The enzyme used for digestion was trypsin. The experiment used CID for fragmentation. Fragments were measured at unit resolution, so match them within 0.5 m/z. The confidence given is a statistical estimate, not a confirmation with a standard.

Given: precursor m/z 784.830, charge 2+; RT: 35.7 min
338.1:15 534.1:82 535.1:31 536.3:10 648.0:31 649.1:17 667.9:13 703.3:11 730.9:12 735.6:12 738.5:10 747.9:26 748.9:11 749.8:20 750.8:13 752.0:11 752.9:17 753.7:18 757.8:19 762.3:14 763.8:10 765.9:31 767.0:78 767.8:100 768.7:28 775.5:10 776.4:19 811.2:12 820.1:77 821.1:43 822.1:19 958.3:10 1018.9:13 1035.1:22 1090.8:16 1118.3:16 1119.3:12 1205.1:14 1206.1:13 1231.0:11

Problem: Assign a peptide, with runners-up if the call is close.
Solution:
1. YAESC(+57.02)M(+15.99)YNPVYR	99%

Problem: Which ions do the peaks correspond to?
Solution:
mz,ion
338.1,y2
534.1,y4
648.0,y5
811.2,y6
958.3,y7
1118.3,y8
1205.1,y9
703.3,y11++
1035.1,b8
1231.0,b10
775.5,p-H2O++
776.4,p-NH3++
535.1,y4 M+1
649.1,y5 M+1
1119.3,y8 M+1
1206.1,y9 M+1

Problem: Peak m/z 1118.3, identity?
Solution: The peak at m/z 1118.3 is assigned to y8, which represents the last 8 residues (CMYNPVYR), charge 1+.

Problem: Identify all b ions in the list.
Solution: b8 and b10.

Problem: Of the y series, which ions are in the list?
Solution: y2, y4, y5, y6, y7, y8, y9 and y11.

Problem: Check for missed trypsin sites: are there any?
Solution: None were missed.